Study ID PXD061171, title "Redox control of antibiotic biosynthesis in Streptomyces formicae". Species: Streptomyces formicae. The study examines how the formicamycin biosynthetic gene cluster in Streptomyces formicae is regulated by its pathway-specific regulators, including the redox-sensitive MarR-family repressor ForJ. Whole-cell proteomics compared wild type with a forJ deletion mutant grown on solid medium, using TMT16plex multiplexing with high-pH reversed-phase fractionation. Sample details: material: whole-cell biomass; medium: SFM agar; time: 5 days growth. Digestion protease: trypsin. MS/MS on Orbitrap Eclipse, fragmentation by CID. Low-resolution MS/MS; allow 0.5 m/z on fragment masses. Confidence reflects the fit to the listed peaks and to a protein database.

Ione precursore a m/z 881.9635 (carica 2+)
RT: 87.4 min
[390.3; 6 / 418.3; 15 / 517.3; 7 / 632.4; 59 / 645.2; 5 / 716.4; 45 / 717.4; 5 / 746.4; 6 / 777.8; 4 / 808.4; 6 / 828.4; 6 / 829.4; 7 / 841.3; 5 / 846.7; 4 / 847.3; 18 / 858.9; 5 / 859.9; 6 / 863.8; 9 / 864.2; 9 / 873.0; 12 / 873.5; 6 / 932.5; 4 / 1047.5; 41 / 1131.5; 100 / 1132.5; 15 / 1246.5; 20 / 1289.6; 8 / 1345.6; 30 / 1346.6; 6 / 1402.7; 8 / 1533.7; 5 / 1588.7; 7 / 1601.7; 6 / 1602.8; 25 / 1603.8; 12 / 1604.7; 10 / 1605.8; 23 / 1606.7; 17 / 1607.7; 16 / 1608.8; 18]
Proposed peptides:
- (tmtpro)-LVDGGWDNQLWR (99%)
Modified residues: a TMTpro tag on the N-terminus
Elemental formula: C74[13C]7H120N20[15N]2O22
Bonds covered: 9 of 11
Protein match: Aminoglycoside phosphotransferase (KY5_6415c, A0A291QJ02)
Position in protein: 27-38
Organism: Streptomyces formicae
Order taken from the database: N8-Q9
What each peak is: y(5) = 716.4; y(9) = 1131.5; y(10) = 1246.5; y(11) = 1345.6; b(1) = 418.3; b(2) = 517.3; b(3) = 632.4; b(5) = 746.4; b(6) = 932.5; b(7) = 1047.5; b(9) = 1289.6; b(10) = 1402.7; b(11) = 1588.7; a(1) = 390.3; parent-H2O^2 = 873.0; y(5)+i = 717.4; y(9)+i = 1132.5; y(11)+i = 1346.6